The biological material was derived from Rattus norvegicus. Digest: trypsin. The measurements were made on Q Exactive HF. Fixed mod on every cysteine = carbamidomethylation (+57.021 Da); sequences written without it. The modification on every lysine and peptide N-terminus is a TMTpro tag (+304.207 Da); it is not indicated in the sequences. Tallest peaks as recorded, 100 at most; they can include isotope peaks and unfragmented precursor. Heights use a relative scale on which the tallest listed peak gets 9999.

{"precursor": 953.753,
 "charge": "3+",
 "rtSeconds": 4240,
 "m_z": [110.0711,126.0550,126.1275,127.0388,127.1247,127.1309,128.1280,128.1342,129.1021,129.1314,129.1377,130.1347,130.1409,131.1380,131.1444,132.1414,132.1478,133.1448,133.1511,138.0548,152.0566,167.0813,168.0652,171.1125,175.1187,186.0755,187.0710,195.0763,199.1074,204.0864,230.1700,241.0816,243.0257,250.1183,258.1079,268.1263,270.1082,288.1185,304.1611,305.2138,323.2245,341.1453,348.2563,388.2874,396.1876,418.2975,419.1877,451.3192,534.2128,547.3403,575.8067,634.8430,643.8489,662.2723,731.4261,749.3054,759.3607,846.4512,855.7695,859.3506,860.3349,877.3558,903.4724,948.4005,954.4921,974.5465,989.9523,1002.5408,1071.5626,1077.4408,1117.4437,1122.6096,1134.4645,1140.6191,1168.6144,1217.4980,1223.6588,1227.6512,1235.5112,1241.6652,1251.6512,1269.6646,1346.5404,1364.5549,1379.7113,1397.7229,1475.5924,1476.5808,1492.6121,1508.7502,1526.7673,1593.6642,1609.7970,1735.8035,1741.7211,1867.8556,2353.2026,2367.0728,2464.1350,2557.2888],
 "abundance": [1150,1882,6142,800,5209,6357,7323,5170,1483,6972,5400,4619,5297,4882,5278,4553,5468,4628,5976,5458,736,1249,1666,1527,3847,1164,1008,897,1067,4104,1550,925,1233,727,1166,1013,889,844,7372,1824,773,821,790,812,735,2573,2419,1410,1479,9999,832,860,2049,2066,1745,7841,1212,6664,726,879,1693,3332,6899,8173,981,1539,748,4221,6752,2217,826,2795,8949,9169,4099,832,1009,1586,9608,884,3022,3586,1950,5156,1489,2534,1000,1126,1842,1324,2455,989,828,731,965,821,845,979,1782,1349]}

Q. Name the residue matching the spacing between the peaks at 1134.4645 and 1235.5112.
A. The spacing of 101.0467 matches threonine (T), whose residue mass is 101.0477.

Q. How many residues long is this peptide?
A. 23 residues.

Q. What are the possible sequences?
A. LEPSDGVS[Phospho]PTQETGEAQSQDDER
Chance of being right: 98%
Not ruled out: none

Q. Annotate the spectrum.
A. 126.1275 -> reporter ion, 127.1247 -> reporter ion, 127.1309 -> reporter ion, 128.1280 -> reporter ion, 128.1342 -> reporter ion, 129.1314 -> reporter ion, 129.1377 -> reporter ion, 130.1347 -> reporter ion, 130.1409 -> reporter ion, 131.1380 -> reporter ion, 131.1444 -> reporter ion, 132.1414 -> reporter ion, 132.1478 -> reporter ion, 133.1448 -> reporter ion, 133.1511 -> reporter ion, 171.1125 -> int. PT-CO, 175.1187 -> y1+, 187.0710 -> int. GE, 199.1074 -> int. PT, 258.1079 -> int. QE, 270.1082 -> int. ETG-H2O, 288.1185 -> int. ETG, 304.1611 -> y2+, 305.2138 -> cleaved tag, 418.2975 -> b1+, 419.1877 -> y3+, 534.2128 -> y4+, 547.3403 -> b2+, 662.2723 -> y5+, 731.4261 -> b4+, 749.3054 -> y6+, 846.4512 -> b5+, 859.3506 -> y7-H2O+, 860.3349 -> y7-NH3+, 877.3558 -> y7+, 903.4724 -> b6+, 948.4005 -> y8+, 974.5465 -> a7+, 1002.5408 -> b7+, 1071.5626 -> b8-H3PO4+, 1077.4408 -> y9+, 1117.4437 -> y10-NH3+, 1134.4645 -> y10+, 1168.6144 -> b9-H3PO4+, 1217.4980 -> y11-H2O+, 1235.5112 -> y11+, 1269.6646 -> b10-H3PO4+, 1346.5404 -> y12-H2O+, 1364.5549 -> y12+, 1397.7229 -> b11-H3PO4+, 1475.5924 -> y13-NH3+, 1492.6121 -> y13+, 1526.7673 -> b12-H3PO4+, 1593.6642 -> y14+

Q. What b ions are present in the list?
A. b1, b2, b4, b5, b6 and b7.

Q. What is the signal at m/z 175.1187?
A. m/z 175.1187 is identified as y1+, representing the last residue (R), charge 1+.

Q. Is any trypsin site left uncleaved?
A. The peptide contains none.